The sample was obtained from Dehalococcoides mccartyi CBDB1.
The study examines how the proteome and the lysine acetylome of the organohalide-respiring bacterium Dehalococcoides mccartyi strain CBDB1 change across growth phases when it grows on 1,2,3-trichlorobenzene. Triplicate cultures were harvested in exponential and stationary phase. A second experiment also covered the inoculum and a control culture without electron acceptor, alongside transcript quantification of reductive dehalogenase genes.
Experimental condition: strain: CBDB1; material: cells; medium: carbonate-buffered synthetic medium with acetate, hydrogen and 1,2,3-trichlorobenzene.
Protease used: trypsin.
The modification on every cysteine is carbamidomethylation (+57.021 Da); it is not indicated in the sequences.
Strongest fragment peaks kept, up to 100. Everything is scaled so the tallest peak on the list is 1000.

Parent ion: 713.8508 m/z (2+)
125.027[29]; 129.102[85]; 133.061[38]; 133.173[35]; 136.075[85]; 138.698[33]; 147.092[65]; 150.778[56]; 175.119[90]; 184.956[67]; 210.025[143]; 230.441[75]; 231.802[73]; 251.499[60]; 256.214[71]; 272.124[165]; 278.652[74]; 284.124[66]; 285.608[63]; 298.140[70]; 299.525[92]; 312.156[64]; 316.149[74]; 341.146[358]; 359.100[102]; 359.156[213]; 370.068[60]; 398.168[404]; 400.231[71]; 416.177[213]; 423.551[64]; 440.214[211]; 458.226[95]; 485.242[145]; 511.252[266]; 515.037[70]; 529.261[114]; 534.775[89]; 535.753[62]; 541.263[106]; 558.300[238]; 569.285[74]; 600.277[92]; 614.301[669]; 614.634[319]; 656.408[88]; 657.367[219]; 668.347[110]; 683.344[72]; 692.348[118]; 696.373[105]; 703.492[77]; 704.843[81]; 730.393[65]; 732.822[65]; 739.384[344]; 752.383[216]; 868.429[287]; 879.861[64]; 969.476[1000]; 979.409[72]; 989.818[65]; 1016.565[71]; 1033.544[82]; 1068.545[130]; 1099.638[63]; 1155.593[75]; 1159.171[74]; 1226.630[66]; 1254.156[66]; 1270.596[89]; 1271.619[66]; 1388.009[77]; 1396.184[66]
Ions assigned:
  129.102 a1
  175.119 y1
  272.124 b2
  341.146 b3-H2O
  359.156 b3
  440.214 b4-H2O
  458.226 b4
  485.242 y9++
  534.775 y10++
  541.263 b5-H2O
  569.285 y11-H2O++
  668.347 y6
  704.843 parent-H2O++
  739.384 y7
  868.429 y8
  969.476 y9
  1068.545 y10
  1270.596 y12
Assignment: (+43.01)-LDSVTEADLGHAR - high, 85%
Chemical formula: C58H95N19O23; Calculated monoisotopic mass: 1425.6848 Da; Mass error: +1.6 ppm; Share of listed intensity explained: 38%; Backbone bonds with an ion: 8 of 12; Measured neutral mass: 1425.687 Da